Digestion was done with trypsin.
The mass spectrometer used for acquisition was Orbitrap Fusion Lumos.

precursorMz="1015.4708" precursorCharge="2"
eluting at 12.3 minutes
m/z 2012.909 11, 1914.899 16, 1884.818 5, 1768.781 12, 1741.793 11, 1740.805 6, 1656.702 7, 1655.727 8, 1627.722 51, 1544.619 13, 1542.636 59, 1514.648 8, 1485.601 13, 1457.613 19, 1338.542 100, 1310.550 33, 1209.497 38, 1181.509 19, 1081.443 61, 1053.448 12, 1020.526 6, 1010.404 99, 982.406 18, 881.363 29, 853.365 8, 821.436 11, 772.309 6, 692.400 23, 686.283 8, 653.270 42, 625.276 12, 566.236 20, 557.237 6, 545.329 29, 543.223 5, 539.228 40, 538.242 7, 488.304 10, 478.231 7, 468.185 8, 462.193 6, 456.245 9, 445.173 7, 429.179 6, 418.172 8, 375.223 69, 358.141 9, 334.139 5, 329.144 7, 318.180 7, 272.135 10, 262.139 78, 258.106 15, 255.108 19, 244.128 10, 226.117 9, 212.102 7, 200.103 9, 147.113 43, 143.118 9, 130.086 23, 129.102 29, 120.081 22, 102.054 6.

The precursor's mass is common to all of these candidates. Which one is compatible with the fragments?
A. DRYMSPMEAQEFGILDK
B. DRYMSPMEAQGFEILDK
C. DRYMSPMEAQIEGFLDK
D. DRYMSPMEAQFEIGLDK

DRYMSPMEAQEFGILDK, choice A.

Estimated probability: 99%
Identified fragments: 102.054 [immonium E], 120.081 [immonium F], 129.102 [y1-H2O], 130.086 [y1-NH3], 147.113 [y1], 200.103 [internal AQ], 244.128 [y2-H2O], 255.108 [b2-NH3], 258.106 [internal QE], 262.139 [y2], 272.135 [b2], 318.180 [internal FGI], 329.144 [internal EAQ], 334.139 [internal EFG], 358.141 [internal PME], 375.223 [y3], 418.172 [b3-NH3], 429.179 [internal PMEA], 445.173 [internal SPME], 488.304 [y4], 538.242 [a4], 545.329 [y5], 557.237 [internal PMEAQ], 566.236 [b4], 625.276 [a5], 653.270 [b5], 686.283 [internal PMEAQE], 692.400 [y6], 821.436 [y7], 853.365 [a7], 881.363 [b7], 982.406 [a8], 1010.404 [b8], 1020.526 [y9], 1053.448 [a9], 1081.443 [b9], 1181.509 [a10], 1209.497 [b10], 1310.550 [a11], 1338.542 [b11], 1457.613 [a12], 1485.601 [b12], 1542.636 [b13], 1627.722 [a14], 1655.727 [b14], 1740.805 [y15-H2O], 1741.793 [y15-NH3], 1768.781 [b15], 1914.899 [y16]